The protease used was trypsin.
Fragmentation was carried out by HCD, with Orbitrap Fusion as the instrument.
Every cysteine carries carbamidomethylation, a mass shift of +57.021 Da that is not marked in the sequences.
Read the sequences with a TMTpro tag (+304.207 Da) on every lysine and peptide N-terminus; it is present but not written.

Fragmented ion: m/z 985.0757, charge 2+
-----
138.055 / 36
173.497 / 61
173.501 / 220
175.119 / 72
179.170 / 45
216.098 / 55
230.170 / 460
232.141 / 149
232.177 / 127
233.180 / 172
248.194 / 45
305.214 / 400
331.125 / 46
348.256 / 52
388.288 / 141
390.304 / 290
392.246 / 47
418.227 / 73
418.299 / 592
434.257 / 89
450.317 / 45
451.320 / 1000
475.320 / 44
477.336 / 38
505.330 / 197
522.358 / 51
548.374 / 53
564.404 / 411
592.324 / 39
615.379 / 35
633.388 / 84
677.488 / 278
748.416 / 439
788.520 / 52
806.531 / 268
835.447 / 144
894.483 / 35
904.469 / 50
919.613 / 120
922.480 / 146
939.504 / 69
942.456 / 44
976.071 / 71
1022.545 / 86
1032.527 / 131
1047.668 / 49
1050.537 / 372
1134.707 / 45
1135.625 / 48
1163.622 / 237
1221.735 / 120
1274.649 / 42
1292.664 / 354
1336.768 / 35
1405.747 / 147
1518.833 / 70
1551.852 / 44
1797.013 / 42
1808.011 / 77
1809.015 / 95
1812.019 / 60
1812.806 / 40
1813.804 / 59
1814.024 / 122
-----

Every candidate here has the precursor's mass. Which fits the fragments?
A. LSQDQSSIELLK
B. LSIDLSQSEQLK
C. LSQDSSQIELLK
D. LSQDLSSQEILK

Choice C (LSQDSSQIELLK). A count of matched b and y ions gives 17 for A, 7 for B, 21 for C and 15 for D.

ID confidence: 99%
Interpreted peaks: 451.320 [y1], 564.404 [y2], 677.488 [y3], 806.531 [y4], 919.613 [y5], 1047.668 [y6], 1134.707 [y7], 1221.735 [y8], 1336.768 [y9], 1551.852 [y11], 418.299 [b1], 505.330 [b2], 633.388 [b3], 748.416 [b4], 835.447 [b5], 922.480 [b6], 1050.537 [b7], 1163.622 [b8], 1292.664 [b9], 1405.747 [b10], 1518.833 [b11], 788.520 [y4-H2O], 615.379 [b3-H2O], 904.469 [b6-H2O], 1032.527 [b7-H2O], 1274.649 [b9-H2O], 390.304 [a1], 477.336 [a2], 894.483 [a6], 1022.545 [a7], 1135.625 [a8], 976.071 [p-H2O++], 216.098 [int SQ], 331.125 [int SQD], 305.214 [whole tag]